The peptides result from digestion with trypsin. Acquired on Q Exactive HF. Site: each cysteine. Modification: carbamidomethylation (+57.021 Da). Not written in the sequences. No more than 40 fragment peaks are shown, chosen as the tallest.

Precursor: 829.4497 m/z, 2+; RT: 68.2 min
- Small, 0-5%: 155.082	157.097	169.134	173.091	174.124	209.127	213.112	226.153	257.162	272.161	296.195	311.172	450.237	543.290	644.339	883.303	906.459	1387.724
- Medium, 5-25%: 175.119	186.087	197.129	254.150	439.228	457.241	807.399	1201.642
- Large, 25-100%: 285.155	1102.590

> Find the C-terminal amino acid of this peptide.
Arginine [R].

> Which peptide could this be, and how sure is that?
ATVGQVPVVYTGPVDR - confident

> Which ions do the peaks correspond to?
175.119 y1, 543.290 y5, 644.339 y6, 807.399 y7, 906.459 y8, 1102.590 y10, 173.091 b2, 272.161 b3, 457.241 b5, 155.082 b2-H2O, 254.150 b3-H2O, 311.172 b4-H2O, 439.228 b5-H2O, 157.097 int VG, 169.134 int VP-CO, 186.087 int GQ, 197.129 int VP, 285.155 int VGQ, 296.195 int VPV

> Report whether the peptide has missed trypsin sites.
None.

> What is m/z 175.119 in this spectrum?
The peak at m/z 175.119 comes from y1, that is, the last residue (R), charge 1+.

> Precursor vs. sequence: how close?
Against the calculated m/z of 829.4490, the error is +0.8 ppm.